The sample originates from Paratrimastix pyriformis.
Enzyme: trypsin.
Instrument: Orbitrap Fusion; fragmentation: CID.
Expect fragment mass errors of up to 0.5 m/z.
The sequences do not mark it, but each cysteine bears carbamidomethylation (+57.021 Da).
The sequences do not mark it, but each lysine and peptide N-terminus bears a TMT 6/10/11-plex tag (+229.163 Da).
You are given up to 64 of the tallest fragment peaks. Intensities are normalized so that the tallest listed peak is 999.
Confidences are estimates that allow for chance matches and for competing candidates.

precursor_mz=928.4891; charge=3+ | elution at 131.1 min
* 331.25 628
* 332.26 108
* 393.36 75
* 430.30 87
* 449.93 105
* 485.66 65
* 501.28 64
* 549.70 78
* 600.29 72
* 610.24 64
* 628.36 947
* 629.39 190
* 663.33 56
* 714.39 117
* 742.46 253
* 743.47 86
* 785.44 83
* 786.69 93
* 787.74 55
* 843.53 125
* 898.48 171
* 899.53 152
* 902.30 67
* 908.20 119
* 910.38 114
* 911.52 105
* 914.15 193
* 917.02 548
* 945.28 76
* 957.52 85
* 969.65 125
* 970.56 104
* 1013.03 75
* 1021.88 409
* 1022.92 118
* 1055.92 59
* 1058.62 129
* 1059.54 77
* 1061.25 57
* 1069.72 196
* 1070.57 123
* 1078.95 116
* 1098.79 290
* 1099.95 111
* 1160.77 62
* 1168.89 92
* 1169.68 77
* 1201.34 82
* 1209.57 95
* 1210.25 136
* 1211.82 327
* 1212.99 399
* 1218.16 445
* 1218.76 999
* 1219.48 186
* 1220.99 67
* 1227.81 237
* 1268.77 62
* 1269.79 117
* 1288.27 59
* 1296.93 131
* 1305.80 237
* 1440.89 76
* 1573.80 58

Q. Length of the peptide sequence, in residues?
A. 26 residues long.

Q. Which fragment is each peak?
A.
y(4)	430.30
y(6)	628.36
y(7)	742.46
y(8)	843.53
y(9)	957.52
y(10)	1058.62
y(18)²⁺	908.20
b(3)	501.28
b(4)	600.29
b(5)	714.39
b(6)	785.44
b(6)²⁺	393.36
b(7)	898.48
b(7)²⁺	449.93
b(8)	969.65
b(9)	1098.79
b(10)	1211.82
b(11)	1268.77
b(13)	1440.89
b(17)²⁺	914.15
b(19)²⁺	1021.88
b(20)²⁺	1078.95
b(20)-H2O²⁺	1069.72
b(22)-H2O²⁺	1168.89
y(3) or b(1)	331.25
b(23)-H2O²⁺ or y(25)-H2O²⁺	1218.16
y(6)+i	629.39
y(7)+i	743.47
y(10)+i	1059.54
b(9)+i	1099.95

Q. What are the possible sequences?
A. TGIVNALAELGGDGNNTNTNPTVGVR [99%]

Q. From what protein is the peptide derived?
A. Intraflagellar transport protein 22 (PAPYR_3346, A0ABQ8UUC7), residues 23 to 48.

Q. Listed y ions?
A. y4, y6, y7, y8, y9, y10 and y18.